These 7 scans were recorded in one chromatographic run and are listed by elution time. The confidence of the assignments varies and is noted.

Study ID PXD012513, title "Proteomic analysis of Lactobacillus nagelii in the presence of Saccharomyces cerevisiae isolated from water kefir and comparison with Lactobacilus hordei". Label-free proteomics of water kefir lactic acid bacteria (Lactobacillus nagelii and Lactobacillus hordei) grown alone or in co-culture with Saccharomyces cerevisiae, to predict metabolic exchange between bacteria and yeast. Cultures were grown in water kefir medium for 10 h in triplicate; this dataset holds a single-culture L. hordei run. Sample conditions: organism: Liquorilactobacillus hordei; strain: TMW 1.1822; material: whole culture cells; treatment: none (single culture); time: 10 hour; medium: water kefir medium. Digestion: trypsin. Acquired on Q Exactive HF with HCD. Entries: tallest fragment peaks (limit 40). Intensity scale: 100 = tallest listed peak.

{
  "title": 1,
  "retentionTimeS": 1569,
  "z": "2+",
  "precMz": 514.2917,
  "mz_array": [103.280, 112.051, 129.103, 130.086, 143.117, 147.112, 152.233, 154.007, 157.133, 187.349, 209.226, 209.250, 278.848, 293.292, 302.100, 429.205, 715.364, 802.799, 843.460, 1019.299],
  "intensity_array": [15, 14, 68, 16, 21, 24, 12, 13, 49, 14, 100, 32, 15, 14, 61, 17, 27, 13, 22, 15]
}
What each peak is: no ion series assigned
Possible sequences: unidentified

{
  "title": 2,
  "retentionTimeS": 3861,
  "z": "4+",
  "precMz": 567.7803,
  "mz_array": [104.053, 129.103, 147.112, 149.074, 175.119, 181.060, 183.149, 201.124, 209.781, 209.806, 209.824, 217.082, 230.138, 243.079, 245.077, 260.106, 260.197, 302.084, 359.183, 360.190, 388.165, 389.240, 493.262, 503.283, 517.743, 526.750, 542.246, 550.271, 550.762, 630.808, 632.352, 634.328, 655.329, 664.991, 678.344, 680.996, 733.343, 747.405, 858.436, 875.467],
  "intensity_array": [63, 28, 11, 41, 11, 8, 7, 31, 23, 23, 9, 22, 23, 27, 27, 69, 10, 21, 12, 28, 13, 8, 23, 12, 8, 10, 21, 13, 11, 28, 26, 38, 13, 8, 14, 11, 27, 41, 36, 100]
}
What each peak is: no ion series assigned
Possible sequences: unknown

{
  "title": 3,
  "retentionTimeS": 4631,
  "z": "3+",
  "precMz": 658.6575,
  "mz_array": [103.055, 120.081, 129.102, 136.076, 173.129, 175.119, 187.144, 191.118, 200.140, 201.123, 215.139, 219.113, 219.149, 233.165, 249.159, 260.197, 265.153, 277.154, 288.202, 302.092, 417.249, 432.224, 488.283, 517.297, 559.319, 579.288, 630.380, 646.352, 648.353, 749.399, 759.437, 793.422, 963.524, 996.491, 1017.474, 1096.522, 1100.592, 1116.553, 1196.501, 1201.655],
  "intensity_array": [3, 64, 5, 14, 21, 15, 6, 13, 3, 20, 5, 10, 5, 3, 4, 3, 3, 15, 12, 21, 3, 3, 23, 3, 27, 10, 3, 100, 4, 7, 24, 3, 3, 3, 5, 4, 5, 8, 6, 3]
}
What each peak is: no ion series assigned
Possible sequences: unknown

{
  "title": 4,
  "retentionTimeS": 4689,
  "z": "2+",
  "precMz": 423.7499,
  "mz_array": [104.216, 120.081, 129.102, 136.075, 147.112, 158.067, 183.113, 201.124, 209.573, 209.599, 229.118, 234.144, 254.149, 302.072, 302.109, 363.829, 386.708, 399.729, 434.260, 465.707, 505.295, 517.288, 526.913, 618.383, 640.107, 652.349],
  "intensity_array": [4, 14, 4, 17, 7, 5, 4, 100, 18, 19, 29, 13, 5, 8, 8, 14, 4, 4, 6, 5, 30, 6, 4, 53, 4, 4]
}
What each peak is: 201.12 -> a2, 618.38 -> y6, 505.30 -> y5, 229.12 -> b2, 234.14 -> y2, 147.11 -> y1, 434.26 -> y4, 129.10 -> y1-H2O
Possible sequences:
1. DLLASLSK	fairly high, 90%
Elemental formula: C37H67N9O13
Monoisotopic mass: 845.4858 Da
Taxon: Liquorilactobacillus hordei

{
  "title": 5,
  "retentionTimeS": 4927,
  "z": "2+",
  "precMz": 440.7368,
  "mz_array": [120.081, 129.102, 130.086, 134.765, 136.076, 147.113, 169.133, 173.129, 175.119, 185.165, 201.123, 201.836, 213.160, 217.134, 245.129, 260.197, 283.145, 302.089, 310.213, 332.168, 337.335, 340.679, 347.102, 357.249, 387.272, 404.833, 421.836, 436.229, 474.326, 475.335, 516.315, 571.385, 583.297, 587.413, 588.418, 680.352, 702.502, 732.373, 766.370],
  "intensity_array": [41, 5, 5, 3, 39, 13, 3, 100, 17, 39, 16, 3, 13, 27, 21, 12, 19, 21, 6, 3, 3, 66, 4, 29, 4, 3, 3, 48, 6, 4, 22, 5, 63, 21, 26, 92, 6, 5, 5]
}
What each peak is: 173.13 -> a2, 680.35 -> y5, 340.68 -> y5^2, 583.30 -> y4, 436.23 -> y3, 120.08 -> imm F, 217.13 -> internal PF-CO, 245.13 -> internal PF, 175.12 -> y1, 201.12 -> b2, 332.17 -> y5-NH3^2
Possible sequences:
1. SLPFFNR	low, 60%
2. none of these	low, 40%

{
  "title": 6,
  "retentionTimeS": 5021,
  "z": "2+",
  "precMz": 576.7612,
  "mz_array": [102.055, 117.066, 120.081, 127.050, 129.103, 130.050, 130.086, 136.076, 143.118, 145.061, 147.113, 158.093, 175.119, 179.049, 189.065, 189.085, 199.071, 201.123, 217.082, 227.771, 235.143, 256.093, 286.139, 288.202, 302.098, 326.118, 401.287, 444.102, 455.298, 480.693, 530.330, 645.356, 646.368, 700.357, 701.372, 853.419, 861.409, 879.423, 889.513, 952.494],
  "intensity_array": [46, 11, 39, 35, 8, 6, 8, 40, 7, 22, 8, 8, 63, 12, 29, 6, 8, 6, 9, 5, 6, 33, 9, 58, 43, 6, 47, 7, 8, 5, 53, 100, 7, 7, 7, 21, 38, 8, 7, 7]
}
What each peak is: no ion series assigned
Possible sequences: no peptide assigned

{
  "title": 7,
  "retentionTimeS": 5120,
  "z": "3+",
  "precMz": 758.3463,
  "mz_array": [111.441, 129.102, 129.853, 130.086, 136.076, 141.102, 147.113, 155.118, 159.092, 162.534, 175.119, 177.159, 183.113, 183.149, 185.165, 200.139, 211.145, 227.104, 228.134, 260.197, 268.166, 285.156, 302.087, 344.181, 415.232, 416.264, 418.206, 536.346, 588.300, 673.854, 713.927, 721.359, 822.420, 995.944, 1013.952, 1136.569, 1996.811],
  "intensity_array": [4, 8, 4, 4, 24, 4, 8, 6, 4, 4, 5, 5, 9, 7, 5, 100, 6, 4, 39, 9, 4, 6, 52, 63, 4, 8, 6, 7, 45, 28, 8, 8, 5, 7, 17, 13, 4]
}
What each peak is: no ion series assigned
Possible sequences: unidentified